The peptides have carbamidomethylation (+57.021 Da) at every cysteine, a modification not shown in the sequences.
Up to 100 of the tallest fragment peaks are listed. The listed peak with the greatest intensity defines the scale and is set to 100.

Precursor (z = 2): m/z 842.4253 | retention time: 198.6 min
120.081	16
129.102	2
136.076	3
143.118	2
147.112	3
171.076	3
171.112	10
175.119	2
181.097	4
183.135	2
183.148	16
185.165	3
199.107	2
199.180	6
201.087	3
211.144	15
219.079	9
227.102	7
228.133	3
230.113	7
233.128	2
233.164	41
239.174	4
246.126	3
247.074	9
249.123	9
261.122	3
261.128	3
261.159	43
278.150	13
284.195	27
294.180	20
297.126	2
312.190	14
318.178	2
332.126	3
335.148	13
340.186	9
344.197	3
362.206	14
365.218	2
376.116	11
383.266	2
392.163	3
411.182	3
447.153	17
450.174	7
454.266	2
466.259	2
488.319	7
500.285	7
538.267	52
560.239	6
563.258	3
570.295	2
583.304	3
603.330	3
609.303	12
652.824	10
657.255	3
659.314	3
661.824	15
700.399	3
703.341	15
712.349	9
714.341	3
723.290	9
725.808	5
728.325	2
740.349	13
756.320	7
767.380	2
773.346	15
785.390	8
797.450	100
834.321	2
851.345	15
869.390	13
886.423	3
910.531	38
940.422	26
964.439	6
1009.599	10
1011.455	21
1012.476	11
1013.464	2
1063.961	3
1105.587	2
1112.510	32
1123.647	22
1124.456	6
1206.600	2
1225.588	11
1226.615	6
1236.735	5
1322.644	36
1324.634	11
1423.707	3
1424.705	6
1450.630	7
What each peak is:
- 147.112: y1 +K
- 278.150: y2 +M
- 538.267: y4 +PY
- 609.303: y5 +A
- 740.349: y6 +M
- 869.390: y7 +E
- 940.422: y8 +A
- 1011.455: y9 +A
- 1112.510: y10 +T
- 1225.588: y11 +L
- 1322.644: y12 +P
- 661.824: y12++
- 1423.707: y13 +T
- 712.349: y13++
- 261.159: b2 +LF
- 362.206: b3 +T
- 129.102: y1-H2O
- 261.128: y2-NH3
- 652.824: y12-H2O++
- 703.341: y13-H2O++
- 344.197: b3-H2O
- 797.450: b8-H2O
- 233.164: a2
- 171.112: internal-TP-CO
- 181.097: internal-TP-H2O
- 183.148: internal-PL-CO
- 199.107: internal-TP
- 201.087: internal-AE
- 211.144: internal-PL
- 233.128: internal-PY-CO
- 249.123: internal-FT
- 261.122: internal-PY
- 294.180: internal-TPL-H2O
- 312.190: internal-TPL
- 332.126: internal-AEM
- 392.163: internal-PYM
- 454.266: internal-PLTAA
- 583.304: internal-PLTAAE
- 120.081: imm(F)
- 136.076: imm(Y)
Possible sequences:
1. LFTPLTAAEMAPYMK (0.99)
Mods: none
Elemental formula: C78H122N16O21S2
Mass error: -3.1 ppm
Matched intensity: 60%
Bond coverage: 12 of 14
Protein match: Integrator complex subunit 1 (INTS1, Q8N201)
Position in protein: 2038-2052
Residues the ladder does not order: L1-F2, P12-Y13

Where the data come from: The sample analysed here came from Homo sapiens. Conditions of this sample: strain: K562; treatment: none (nuclear proteome); extract: nuclear extract, FASP digest; method: label-free, SAX fractionation; fraction: SAX pH 6. Fragmentation technique: HCD.